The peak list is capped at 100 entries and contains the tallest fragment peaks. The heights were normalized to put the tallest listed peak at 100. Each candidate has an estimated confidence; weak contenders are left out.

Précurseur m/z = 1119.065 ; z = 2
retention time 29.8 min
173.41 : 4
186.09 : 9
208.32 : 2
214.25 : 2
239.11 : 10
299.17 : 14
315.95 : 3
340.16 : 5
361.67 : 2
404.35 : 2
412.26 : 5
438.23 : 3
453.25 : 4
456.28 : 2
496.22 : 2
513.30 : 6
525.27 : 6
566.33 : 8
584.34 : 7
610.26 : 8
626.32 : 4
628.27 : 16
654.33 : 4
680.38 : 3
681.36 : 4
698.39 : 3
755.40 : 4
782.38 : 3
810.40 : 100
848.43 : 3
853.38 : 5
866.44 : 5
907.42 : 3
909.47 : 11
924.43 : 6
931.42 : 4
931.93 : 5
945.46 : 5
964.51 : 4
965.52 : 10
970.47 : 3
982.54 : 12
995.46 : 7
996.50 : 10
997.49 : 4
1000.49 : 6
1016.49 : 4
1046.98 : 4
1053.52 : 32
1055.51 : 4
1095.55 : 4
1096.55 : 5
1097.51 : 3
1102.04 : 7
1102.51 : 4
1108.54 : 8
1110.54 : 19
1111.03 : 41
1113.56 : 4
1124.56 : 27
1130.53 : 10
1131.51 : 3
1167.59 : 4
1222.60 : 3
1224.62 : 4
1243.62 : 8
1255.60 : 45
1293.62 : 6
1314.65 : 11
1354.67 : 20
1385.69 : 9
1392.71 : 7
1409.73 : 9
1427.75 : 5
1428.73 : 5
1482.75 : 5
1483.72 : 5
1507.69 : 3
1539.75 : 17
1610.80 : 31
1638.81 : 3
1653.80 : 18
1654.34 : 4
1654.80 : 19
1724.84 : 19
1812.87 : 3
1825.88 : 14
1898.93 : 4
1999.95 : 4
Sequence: GQILTANGQVMAGSVPSTSQYK (confidence 99%)
Elemental formula: C95H157N27O33S; Cleavages seen: 17 of 21; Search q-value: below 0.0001; Species: Ferrimicrobium acidiphilum
Peak identities: y3 +QYK = 438.23, y4 +S = 525.27, y5 +T = 626.32, y7 +PS = 810.40, y8 +V = 909.47, y9 +S = 996.50, y10 +G = 1053.52, y11 +A = 1124.56, y12 +M = 1255.60, y13 +V = 1354.67, y14 +Q = 1482.75, y15 +G = 1539.75, y16 +N = 1653.80, y17 +A = 1724.84, y18 +T = 1825.88, b2 +GQ = 186.09, b3 +I = 299.17, b4 +L = 412.26, b5 +T = 513.30, b6 +A = 584.34, b7 +N = 698.39, b8 +G = 755.40, b10 +QV = 982.54, b11 +M = 1113.56, b15 = 1427.75, b6-H2O = 566.33, b7-H2O = 680.38, b7-NH3 = 681.36, b9-NH3 = 866.44, b10-H2O = 964.51, b10-NH3 = 965.52, b11-H2O = 1095.55, b11-NH3 = 1096.55, b12-NH3 = 1167.59, b13-NH3 = 1224.62, b15-H2O = 1409.73, precursor-NH3^2+ = 1110.54, internal-QILT = 456.28, y16 isotope = 1654.80

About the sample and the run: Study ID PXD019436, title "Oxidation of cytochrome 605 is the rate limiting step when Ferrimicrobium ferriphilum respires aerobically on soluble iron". Organism of origin: Ferrimicrobium acidiphilum DSM 19497. Sample conditions: strain: DSM 19497; material: cells. Digestion enzyme: trypsin. Instrument used: Orbitrap Fusion. Fragmentation used: HCD.